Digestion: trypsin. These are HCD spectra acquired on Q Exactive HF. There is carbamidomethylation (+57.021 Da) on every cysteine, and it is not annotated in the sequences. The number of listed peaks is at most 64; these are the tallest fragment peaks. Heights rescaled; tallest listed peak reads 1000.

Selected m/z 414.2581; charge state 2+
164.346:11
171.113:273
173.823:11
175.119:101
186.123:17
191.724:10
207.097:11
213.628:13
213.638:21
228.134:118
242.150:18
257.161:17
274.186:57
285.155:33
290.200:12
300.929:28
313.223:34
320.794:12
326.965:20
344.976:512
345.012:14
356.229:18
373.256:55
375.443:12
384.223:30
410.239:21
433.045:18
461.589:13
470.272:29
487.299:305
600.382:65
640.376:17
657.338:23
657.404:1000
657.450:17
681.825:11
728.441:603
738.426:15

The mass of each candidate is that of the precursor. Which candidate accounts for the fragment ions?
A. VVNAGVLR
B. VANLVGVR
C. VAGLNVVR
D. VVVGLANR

Option: C; peptide: VAGLNVVR.

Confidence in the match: firm
Peak identities: [(171.113, "b2"), (175.119, "y1"), (228.134, "b3"), (242.150, "internal AGL"), (257.161, "y2-NH3"), (274.186, "y2"), (285.155, "internal GLN"), (356.229, "y3-NH3"), (373.256, "y3"), (384.223, "internal GLNV"), (470.272, "y4-NH3"), (487.299, "y4"), (600.382, "y5"), (640.376, "y6-NH3"), (657.404, "y6"), (728.441, "y7")]